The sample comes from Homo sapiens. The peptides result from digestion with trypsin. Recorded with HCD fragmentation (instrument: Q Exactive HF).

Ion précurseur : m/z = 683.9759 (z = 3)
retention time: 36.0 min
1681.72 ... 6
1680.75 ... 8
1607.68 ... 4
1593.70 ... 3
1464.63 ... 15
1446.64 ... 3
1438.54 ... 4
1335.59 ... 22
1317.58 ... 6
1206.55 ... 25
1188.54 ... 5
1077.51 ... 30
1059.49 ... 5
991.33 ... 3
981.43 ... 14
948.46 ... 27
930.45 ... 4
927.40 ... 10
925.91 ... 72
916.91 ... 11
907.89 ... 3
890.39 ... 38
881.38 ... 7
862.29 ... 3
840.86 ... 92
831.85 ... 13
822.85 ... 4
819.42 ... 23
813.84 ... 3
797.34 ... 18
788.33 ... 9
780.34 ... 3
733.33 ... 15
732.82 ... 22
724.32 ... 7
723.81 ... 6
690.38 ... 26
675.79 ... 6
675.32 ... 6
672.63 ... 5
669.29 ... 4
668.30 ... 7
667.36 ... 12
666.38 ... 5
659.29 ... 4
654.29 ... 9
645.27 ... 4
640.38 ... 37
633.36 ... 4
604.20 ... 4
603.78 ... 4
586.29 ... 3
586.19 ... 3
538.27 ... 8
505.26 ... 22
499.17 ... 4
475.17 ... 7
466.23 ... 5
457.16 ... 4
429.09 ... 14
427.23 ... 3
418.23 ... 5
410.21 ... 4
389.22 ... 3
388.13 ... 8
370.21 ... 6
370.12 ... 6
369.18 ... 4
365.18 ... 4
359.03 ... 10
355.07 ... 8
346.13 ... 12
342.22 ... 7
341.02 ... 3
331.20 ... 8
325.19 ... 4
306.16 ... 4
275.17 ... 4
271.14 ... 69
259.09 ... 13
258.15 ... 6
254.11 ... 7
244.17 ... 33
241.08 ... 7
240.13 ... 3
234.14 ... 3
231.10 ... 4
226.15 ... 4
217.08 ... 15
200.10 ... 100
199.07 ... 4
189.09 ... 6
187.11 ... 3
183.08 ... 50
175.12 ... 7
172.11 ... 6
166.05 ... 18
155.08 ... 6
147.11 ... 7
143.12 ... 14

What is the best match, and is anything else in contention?
AQAVSEEEEEEEGKSSSPK
Reliability: confident

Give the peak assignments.
b2 200.10
y15^2+ 840.86
y17^2+ 925.91
b3 271.14
b2-NH3 183.08
y16^2+ 890.39
y2 244.17
y10 1077.51
y9 948.46
y7 690.38
y11 1206.55
y8 819.42
y5 505.26
y13^2+ 732.82
y12 1335.59
y14^2+ 797.34
internal-SE 217.08
y13 1464.63
y18-NH3^2+ 981.43
y15-H2O^2+ 831.85
internal-EE 259.09
internal-SEE 346.13
y17-H2O^2+ 916.91
y14-H2O^2+ 788.33
internal-EEE 388.13
y3 331.20
y13-H2O^2+ iso1 724.32
a4 342.22
internal-SEEE 475.17
y1 147.11
y12^2+ 668.30
internal-EE-H2O 241.08
y16-H2O^2+ 881.38
b3-NH3 254.11
internal-EEE-H2O 370.12
b4 370.21
internal-SE-CO 189.09
y13-H2O^2+ 723.81
a2 172.11
internal-AVS 258.15
y12-H2O 1317.58
y4 418.23
y11-H2O 1188.54
y10-H2O 1059.49
y9-H2O 930.45
y12-H2O^2+ 659.29
y11^2+ 603.78
internal-SE-H2O 199.07
y2-H2O 226.15
y6 633.36
internal-EE-CO 231.10
internal-AVS-H2O 240.13
b6 586.29
internal-VS 187.11

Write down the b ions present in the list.
b2, b3, b4 and b6.

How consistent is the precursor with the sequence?
Calculated m/z 683.9747 implies an error of +1.8 ppm.

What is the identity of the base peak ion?
The peak at m/z 200.10 is assigned to b2, which represents the first 2 residues (AQ), charge 1+.

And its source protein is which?
ATP-dependent RNA helicase DDX24 (DDX24, Q9GZR7), residues 78 to 96.